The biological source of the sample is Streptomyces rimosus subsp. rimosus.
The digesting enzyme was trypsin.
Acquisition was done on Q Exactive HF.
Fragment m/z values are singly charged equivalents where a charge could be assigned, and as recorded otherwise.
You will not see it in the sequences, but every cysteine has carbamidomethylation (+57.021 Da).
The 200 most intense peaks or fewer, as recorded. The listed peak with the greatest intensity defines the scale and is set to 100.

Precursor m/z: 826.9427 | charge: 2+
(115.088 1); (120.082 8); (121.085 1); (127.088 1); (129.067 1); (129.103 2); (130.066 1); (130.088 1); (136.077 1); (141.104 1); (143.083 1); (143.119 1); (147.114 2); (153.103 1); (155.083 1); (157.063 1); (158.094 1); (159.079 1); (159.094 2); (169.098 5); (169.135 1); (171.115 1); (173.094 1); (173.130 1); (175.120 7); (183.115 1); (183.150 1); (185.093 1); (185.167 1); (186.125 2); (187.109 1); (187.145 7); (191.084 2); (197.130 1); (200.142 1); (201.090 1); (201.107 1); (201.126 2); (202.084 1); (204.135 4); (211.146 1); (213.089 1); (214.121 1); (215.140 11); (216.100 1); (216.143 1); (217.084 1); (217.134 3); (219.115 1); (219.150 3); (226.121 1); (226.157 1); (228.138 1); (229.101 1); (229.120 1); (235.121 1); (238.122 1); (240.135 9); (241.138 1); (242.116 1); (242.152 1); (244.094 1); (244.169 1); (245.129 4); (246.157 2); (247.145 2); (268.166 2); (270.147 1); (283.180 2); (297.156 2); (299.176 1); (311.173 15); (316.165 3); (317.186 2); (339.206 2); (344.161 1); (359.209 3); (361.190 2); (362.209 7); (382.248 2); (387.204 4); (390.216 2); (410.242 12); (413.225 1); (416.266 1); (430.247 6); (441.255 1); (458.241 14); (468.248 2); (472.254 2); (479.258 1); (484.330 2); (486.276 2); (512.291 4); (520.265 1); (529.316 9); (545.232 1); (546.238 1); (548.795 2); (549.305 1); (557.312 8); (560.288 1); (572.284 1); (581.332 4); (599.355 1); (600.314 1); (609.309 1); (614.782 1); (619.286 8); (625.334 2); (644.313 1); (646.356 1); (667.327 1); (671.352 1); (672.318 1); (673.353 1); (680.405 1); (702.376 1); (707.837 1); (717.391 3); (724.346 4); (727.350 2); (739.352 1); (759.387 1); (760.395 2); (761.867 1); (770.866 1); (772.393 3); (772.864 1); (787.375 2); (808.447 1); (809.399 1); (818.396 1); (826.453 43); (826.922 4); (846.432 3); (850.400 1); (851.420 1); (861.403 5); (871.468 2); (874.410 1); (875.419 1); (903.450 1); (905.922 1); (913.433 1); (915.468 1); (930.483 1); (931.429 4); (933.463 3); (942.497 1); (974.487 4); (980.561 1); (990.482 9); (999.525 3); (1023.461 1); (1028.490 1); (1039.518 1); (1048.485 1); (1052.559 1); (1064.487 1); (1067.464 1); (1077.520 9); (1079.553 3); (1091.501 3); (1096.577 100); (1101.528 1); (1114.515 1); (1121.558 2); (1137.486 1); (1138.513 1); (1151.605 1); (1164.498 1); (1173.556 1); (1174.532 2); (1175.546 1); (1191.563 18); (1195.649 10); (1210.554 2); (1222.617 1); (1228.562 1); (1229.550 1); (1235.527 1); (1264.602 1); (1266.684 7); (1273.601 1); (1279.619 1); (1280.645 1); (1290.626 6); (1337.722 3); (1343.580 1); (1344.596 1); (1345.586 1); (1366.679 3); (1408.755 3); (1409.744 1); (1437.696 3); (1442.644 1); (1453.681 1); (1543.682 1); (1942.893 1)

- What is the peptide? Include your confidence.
  1) FPAAAVPGAVTAQPEAR (prob. 0.99)

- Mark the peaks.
  y11 1096.577 | PAAA internal 311.173 | b5 458.241 | PAAAV internal 410.242 | y12 1195.649 | a6 529.316 | PAA internal 240.135 | b6 557.312 | immonium F 120.082 | y13 1266.684 | y1 175.120 | a5 430.247 | PA internal 169.098 | b4 387.204 | b2 245.129 | b3 316.165 | y10 999.525 | y7 772.393 | y14 1337.722 | a2 217.134 | y11-17 1079.553 | y15 1408.755 | a4 359.209 | y4 472.254 | y8 871.468 | y11^2+ 548.795 | y13-17^2+ 625.334 | y2 246.157 | VT internal 201.126 | AQP internal 297.156 | AVP internal 268.166 | AAVP internal 339.206 | VT-28 internal 173.130 | AAA internal 214.121 | PA-28 internal 141.104 | PG internal 155.083 | y9 942.497 | AAV internal 242.152 | AA-28 internal 115.088 | QP internal 226.121 | VT-18 internal 183.115 | TA internal 173.094 | VP internal 197.130 | PG-28 internal 127.088 | AV internal 171.115 | y6 671.352 | AV-28 internal 143.119 | y1-17 158.094 | AA internal 143.083 | y5 600.314 | EA internal 201.090 | immonium F isotope 121.085 | GA internal 129.067 | VP-28 internal 169.135 | PAA internal isotope 241.138

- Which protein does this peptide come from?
  Bifunctional IPC transferase and DIPP synthase (spsI3, A0ABY3YZH2), residues 37 to 53.

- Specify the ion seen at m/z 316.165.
  m/z 316.165 is b3: the first 3 residues (FPA), charge 1+.

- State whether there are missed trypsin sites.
  Zero missed sites.